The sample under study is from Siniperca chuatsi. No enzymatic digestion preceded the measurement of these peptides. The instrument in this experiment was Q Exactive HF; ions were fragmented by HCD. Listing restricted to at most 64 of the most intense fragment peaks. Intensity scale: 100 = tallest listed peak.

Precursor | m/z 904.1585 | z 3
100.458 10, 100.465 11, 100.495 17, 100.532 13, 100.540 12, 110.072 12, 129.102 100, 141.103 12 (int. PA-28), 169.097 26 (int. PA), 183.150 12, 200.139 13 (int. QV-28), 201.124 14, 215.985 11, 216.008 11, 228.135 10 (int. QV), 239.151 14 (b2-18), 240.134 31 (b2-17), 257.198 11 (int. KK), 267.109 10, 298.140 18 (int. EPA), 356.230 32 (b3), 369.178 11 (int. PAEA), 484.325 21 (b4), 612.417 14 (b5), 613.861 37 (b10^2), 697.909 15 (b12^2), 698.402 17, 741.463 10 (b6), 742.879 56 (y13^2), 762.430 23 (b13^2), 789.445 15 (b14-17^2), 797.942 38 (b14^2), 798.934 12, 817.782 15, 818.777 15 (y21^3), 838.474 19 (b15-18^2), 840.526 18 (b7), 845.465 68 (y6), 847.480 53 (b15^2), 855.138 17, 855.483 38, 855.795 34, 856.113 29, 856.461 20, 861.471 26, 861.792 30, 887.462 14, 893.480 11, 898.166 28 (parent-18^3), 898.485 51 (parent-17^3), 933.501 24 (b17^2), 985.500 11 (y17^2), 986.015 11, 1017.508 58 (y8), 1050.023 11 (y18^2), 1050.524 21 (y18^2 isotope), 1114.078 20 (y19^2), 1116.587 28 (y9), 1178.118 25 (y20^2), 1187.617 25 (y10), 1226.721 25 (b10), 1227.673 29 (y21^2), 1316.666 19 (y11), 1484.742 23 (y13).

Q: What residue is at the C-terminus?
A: The residue is glutamate (E).

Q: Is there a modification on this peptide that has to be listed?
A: No, nothing to report.

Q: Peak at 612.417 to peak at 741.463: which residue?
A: Difference 129.046, in line with glutamate (E) (residue mass 129.043).

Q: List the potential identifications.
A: KQVKKEVKEEPAEAVGDWRKNIE
Confidence: secure, 99%
Also possible: n/a